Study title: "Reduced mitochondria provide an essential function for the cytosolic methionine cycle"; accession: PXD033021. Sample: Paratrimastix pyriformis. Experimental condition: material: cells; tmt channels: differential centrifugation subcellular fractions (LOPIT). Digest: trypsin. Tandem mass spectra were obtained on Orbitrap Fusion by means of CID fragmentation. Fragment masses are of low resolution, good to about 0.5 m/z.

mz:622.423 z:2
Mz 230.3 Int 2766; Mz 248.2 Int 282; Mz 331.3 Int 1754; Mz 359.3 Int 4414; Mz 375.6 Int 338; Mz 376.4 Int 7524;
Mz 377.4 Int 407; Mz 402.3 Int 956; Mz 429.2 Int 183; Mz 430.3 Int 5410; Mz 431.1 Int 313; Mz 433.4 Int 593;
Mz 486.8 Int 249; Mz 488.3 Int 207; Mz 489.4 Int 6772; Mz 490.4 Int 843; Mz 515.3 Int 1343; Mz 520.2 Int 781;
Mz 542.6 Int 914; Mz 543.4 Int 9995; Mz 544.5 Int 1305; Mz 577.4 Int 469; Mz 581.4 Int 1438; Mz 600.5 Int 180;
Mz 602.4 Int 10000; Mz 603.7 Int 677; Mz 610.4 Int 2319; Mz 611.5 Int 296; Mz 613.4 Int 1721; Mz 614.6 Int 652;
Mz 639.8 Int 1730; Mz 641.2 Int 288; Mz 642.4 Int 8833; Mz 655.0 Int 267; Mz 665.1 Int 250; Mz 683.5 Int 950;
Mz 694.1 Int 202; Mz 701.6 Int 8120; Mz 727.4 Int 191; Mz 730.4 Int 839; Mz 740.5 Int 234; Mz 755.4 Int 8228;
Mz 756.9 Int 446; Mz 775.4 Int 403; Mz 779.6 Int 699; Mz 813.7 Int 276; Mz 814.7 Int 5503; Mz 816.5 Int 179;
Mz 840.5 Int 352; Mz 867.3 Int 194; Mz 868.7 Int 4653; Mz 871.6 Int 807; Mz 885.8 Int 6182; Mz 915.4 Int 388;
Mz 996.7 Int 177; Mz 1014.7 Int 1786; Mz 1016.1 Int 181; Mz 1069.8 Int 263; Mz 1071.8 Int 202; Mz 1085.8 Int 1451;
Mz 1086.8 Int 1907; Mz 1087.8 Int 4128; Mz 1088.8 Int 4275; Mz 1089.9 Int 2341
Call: (+229.16)-EALVLIK(+229.16) (99%)
PTMs: a TMT 6/10/11-plex tag on the N-terminus and a TMT 6/10/11-plex tag on K7
Elemental formula: C53[13C]8H108N10[15N]2O14
Monoisotopic mass: 1242.8317 Da
Explained intensity: 72%
Backbone bonds with an ion: 6 of 6
Order not shown by the fragments: none
Peak labels:
Mz 230.3 Int 2766 "?"; Mz 248.2 Int 282 "?"; Mz 331.3 Int 1754 "a1"; Mz 359.3 Int 4414 "b1"; Mz 375.6 Int 338 "?"; Mz 376.4 Int 7524 "y1";
Mz 377.4 Int 407 "y1 iso1"; Mz 402.3 Int 956 "a2"; Mz 429.2 Int 183 "?"; Mz 430.3 Int 5410 "b2"; Mz 431.1 Int 313 "b2 iso1"; Mz 433.4 Int 593 "?";
Mz 486.8 Int 249 "?"; Mz 488.3 Int 207 "?"; Mz 489.4 Int 6772 "y2"; Mz 490.4 Int 843 "y2 iso1"; Mz 515.3 Int 1343 "a3"; Mz 520.2 Int 781 "?";
Mz 542.6 Int 914 "?"; Mz 543.4 Int 9995 "b3"; Mz 544.5 Int 1305 "b3 iso1"; Mz 577.4 Int 469 "?"; Mz 581.4 Int 1438 "?"; Mz 600.5 Int 180 "?";
Mz 602.4 Int 10000 "y3"; Mz 603.7 Int 677 "?"; Mz 610.4 Int 2319 "?"; Mz 611.5 Int 296 "?"; Mz 613.4 Int 1721 "parent-H2O++"; Mz 614.6 Int 652 "?";
Mz 639.8 Int 1730 "?"; Mz 641.2 Int 288 "?"; Mz 642.4 Int 8833 "b4"; Mz 655.0 Int 267 "?"; Mz 665.1 Int 250 "?"; Mz 683.5 Int 950 "?";
Mz 694.1 Int 202 "?"; Mz 701.6 Int 8120 "y4"; Mz 727.4 Int 191 "?"; Mz 730.4 Int 839 "?"; Mz 740.5 Int 234 "?"; Mz 755.4 Int 8228 "b5";
Mz 756.9 Int 446 "?"; Mz 775.4 Int 403 "?"; Mz 779.6 Int 699 "?"; Mz 813.7 Int 276 "?"; Mz 814.7 Int 5503 "y5"; Mz 816.5 Int 179 "?";
Mz 840.5 Int 352 "a6"; Mz 867.3 Int 194 "?"; Mz 868.7 Int 4653 "b6"; Mz 871.6 Int 807 "?"; Mz 885.8 Int 6182 "y6"; Mz 915.4 Int 388 "?";
Mz 996.7 Int 177 "?"; Mz 1014.7 Int 1786 "?"; Mz 1016.1 Int 181 "?"; Mz 1069.8 Int 263 "?"; Mz 1071.8 Int 202 "?"; Mz 1085.8 Int 1451 "?";
Mz 1086.8 Int 1907 "?"; Mz 1087.8 Int 4128 "?"; Mz 1088.8 Int 4275 "?"; Mz 1089.9 Int 2341 "?"